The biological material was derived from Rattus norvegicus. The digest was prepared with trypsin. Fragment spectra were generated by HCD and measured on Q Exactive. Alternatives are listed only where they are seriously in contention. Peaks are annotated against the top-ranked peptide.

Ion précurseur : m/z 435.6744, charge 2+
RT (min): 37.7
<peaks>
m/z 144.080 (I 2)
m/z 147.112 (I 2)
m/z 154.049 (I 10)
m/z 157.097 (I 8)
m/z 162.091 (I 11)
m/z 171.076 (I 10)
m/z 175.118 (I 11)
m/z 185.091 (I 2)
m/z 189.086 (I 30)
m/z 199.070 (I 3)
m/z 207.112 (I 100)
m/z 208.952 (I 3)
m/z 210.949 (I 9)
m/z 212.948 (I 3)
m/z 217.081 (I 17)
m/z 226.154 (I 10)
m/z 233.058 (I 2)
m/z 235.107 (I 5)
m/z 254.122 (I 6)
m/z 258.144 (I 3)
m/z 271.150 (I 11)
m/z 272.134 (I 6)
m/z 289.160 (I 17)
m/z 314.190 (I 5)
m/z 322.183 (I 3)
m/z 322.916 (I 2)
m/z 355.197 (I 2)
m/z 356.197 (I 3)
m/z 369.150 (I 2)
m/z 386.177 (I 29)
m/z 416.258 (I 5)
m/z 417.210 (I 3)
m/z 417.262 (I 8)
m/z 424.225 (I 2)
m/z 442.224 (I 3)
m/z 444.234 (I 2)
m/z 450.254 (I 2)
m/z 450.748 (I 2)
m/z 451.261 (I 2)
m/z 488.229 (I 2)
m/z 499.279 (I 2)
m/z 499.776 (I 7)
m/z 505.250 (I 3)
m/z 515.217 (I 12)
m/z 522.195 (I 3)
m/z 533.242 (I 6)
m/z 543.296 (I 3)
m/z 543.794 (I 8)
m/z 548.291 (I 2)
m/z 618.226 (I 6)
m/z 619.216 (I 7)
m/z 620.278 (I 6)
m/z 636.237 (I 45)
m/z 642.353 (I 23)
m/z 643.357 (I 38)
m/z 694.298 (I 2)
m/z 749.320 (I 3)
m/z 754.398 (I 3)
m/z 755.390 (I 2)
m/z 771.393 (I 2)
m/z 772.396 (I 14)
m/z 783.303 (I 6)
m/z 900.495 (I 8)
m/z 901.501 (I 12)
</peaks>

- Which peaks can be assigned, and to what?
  {"522.195": "y4", "636.237": "y5 +N", "783.303": "y6 +F", "235.107": "b2 +SF", "505.250": "b4 +NR", "620.278": "b5 +N[Deamidated]", "749.320": "b6 +E", "233.058": "y2-H2O", "618.226": "y5-H2O", "619.216": "y5-NH3", "488.229": "b4-NH3", "207.112": "a2", "386.177": "internal NRN[Deamidated]", "515.217": "internal NRN[Deamidated]E", "533.242": "internal FNRN[Deamidated]"}

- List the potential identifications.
  SFNRN[Deamidated]EC [secure]

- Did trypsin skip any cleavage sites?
  It contains 1, located after R4.